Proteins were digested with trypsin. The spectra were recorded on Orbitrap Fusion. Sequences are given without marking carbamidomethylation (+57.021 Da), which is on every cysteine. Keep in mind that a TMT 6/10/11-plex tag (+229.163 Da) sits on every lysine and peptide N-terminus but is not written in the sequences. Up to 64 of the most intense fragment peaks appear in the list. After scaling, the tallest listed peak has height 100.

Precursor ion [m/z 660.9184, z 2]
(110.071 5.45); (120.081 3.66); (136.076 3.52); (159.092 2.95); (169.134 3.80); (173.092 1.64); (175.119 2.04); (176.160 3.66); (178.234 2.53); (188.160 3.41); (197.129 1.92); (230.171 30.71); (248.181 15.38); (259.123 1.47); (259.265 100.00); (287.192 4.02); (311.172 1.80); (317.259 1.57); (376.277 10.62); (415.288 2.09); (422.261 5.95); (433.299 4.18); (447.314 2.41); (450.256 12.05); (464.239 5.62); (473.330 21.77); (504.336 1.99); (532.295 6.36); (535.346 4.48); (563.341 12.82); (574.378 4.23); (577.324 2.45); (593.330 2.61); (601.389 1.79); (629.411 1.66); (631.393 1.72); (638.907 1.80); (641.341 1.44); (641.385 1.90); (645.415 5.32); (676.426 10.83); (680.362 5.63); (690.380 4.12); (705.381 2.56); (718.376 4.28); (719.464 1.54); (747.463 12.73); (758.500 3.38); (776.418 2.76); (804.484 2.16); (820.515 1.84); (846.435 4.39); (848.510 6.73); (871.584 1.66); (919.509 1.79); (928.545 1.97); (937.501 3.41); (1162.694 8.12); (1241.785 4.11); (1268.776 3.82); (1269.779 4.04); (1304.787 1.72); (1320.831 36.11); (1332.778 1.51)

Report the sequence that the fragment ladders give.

For the precursor at m/z 660.9184 in charge state 2+, the neutral mass is 1319.822 Da.

From a start of water plus a proton (19.018), the y ions read from the C-terminal end:
y1 376.277: +357.259 = K(+229.16)
y2 473.330: +97.053 = P
y3 574.378: +101.048 = T
y4 645.415: +71.037 = A
y5 758.500: +113.085 = L/I
y6 871.584: +113.084 = L/I
Last y ion to whole peptide (MH+): 449.25 = possibly G + Y, after taking off the terminal +229.16 (order not shown)

For the b series, read from the N-terminus and start from a proton (1.007):
b1 287.192: +286.185 = G with the terminal +229.16
b2 450.256: +163.064 = Y
b3 563.341: +113.085 = L/I
b4 676.426: +113.085 = L/I
b5 747.463: +71.037 = A
b6 848.510: +101.047 = T
From the final b ion to the full peptide (MH+, water subtracted): 454.31 = possibly K(+229.16) + P (order not shown)

The peptide GYILATPK is the match, with a theoretical mass of 1319.822 Da. The steps do not tell L from I, so the letters chosen there are not shown by the ladders.

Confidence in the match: near certain, 99%
Fragment ions:
| m/z | ion |
|---|---|
| 136.08 | immonium Y |
| 230.17 | tag ion |
| 287.19 | b1 |
| 376.28 | y1 |
| 422.26 | a2 |
| 450.26 | b2 |
| 473.33 | y2 |
| 535.35 | a3 |
| 563.34 | b3 |
| 574.38 | y3 |
| 645.42 | y4 |
| 676.43 | b4 |
| 719.46 | a5 |
| 747.46 | b5 |
| 758.50 | y5 |
| 820.52 | a6 |
| 848.51 | b6 |
| 871.58 | y6 |
| 1320.83 | precursor |